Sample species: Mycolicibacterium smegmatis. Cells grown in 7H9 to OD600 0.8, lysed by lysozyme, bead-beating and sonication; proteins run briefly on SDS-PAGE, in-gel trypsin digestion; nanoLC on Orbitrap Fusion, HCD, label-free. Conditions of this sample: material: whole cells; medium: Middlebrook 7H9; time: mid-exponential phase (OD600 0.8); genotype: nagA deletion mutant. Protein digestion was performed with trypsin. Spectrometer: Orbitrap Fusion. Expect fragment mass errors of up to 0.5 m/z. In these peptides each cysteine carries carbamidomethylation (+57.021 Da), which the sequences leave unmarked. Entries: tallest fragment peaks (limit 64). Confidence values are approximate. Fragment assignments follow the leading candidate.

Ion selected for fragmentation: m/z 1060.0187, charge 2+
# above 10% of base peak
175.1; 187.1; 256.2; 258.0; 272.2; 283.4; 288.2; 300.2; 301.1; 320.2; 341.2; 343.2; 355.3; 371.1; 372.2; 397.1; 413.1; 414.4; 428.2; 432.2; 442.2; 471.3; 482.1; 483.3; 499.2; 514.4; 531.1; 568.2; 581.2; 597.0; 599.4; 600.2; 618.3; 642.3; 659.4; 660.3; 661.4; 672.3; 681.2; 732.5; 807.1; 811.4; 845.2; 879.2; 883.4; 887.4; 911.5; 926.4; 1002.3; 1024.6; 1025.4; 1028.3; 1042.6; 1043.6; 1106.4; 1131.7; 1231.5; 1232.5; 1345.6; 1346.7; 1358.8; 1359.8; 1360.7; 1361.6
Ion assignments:
y10: 1042.6
y13: 1359.8
b3: 300.2
y4: 514.4
y10 iso1: 1043.6
b4: 371.1
y1: 175.1
b6: 499.2
b2: 187.1
b7-H2O: 568.2
y2: 288.2
b5: 442.2
a6: 471.3
a4: 343.2
y10-H2O: 1024.6
a3: 272.2
y6: 672.3
Matches:
- DALAAGSSSPGYPTTAGTPELR (prob. 99%)
Cleavages seen: 11 of 21; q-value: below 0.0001; Protein: Aminotransferase (MSMEG_5121, A0R2I0); Precursor neutral mass: 2118.023 Da; Residues the ladder does not order: D1-A2, P10-Y12, P13-A16, G17-T18, P19-E20